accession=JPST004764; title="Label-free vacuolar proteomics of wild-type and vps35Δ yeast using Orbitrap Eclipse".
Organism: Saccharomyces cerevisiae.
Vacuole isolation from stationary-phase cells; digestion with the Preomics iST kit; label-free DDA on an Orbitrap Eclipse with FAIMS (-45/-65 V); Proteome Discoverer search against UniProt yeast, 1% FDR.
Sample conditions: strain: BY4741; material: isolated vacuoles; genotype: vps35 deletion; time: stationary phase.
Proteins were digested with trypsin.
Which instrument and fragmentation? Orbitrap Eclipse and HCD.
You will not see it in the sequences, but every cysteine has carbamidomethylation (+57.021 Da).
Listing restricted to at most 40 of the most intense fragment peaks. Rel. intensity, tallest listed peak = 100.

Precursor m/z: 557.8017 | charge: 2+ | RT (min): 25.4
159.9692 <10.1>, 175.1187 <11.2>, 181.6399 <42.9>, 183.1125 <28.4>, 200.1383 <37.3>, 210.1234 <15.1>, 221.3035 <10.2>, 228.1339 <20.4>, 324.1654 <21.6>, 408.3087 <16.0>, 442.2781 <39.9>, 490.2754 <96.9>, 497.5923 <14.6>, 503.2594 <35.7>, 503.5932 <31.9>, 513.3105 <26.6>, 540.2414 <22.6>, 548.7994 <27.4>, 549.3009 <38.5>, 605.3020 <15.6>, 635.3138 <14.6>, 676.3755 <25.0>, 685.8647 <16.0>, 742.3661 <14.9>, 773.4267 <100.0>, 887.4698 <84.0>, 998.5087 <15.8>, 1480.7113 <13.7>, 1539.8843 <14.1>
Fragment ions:
y1 +R 175.1187
y4 +PGL 442.2781
y5 +A 513.3105
y6 +Y 676.3755
y7 +P 773.4267
y8 +N 887.4698
b2 +QV 228.1339
b2-H2O 210.1234
b3-H2O 324.1654
a2 200.1383
parent-H2O++ 548.7994
Rank 1: QVNPYAPGLR
Certainty: secure
Mods: none; Share of listed intensity explained: 47%; Protein: 1,3-beta-glucan synthase component FKS1 (FKS1, P38631); Protein positions: 1129-1138; Organism: Saccharomyces cerevisiae; Peptide ends: one end was not made by the enzyme